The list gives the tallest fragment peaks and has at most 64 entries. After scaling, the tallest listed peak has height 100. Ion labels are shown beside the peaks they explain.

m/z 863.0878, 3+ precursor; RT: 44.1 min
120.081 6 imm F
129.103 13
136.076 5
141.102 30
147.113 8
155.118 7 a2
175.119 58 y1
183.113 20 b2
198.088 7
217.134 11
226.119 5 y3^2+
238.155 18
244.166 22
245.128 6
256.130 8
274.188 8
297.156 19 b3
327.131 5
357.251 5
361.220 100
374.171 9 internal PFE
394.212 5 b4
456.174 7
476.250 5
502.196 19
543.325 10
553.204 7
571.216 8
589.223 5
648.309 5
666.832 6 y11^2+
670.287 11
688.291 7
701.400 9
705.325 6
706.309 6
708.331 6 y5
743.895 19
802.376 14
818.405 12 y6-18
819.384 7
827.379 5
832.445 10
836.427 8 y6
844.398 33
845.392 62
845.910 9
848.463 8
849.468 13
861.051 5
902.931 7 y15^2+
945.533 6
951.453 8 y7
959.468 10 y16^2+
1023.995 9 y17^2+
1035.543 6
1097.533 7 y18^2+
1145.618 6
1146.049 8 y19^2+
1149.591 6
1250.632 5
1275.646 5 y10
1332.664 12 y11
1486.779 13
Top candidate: [Delta:H(2)C(2)]-VGNPFELDTQQGPQVDKEQFER
Estimated probability: 0.85
Modified residues: an acetaldehyde adduct on the N-terminus; Cleavages seen: 13 of 21; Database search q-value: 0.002; Protein: Aldehyde dehydrogenase X, mitochondrial (ALDH1B1, P30837); Species: Homo sapiens; Residues the ladder does not order: V1-G2, D8-Q11, P13-V15, E18-Q19, F20-E21

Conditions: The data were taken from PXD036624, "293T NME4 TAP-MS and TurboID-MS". Organism: Homo sapiens. Experimental condition: strain: HEK293T; material: cells; treatment: bait: NME4. Enzyme: trypsin. Instrument used: Q Exactive HF. Fragmentation used: HCD.